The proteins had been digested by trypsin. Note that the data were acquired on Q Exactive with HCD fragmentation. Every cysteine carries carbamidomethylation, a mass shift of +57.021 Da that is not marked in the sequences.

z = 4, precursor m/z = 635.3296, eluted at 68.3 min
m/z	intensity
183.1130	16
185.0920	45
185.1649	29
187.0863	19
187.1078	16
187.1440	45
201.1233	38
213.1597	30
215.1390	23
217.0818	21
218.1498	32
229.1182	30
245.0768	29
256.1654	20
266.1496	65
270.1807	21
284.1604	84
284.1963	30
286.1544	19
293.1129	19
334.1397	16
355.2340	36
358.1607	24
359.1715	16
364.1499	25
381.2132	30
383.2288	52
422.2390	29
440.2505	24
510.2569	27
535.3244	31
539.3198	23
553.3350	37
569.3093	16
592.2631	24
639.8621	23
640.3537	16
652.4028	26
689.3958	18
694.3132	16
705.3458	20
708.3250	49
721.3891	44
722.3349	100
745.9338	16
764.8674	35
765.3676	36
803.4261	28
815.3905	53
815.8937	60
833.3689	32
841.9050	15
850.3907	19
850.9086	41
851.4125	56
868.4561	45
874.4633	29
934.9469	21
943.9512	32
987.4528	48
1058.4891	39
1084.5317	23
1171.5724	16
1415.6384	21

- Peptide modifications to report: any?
  Modifications to report: none.

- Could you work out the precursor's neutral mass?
  M = (m/z − 1.00728) × 4 = 2537.289 Da.

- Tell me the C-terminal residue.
  Lysine, K.

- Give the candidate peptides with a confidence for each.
  VGIPSVVWATIDELAHQPDEYAK, 99%

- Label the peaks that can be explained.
  218.15 [y2] | 381.21 [y3] | 510.26 [y4] | 722.33 [y6] | 850.39 [y7] | 987.45 [y8] | 1058.49 [y9] | 1171.57 [y10] | 1415.64 [y12] | 708.33 [y12++] | 764.87 [y13++] | 815.39 [y14++] | 850.91 [y15++] | 943.95 [y16++] | 270.18 [b3] | 553.34 [b6] | 652.40 [b7] | 201.12 [y2-NH3] | 833.37 [y7-NH3] | 841.91 [y15-H2O++] | 934.95 [y16-H2O++] | 535.32 [b6-H2O] | 266.15 [internal PSV-H2O] | 284.16 [internal PSV] | 358.16 [internal IDE] | 359.17 [internal WAT] | 364.15 [internal EYA] | 383.23 [internal PSVV] | 569.31 [internal PSVVW] | 765.37 [y13++ 13C] | 815.89 [y14++ 13C] | 851.41 [y15++ 13C]

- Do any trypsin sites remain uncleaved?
  None.

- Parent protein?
  Succinyl-diaminopimelate desuccinylase (COPRO5265_0246, B5Y767, Coprothermobacter proteolyticus), residues 365 to 387.

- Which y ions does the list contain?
  y2, y3, y4, y6, y7, y8, y9, y10, y12, y13, y14, y15 and y16.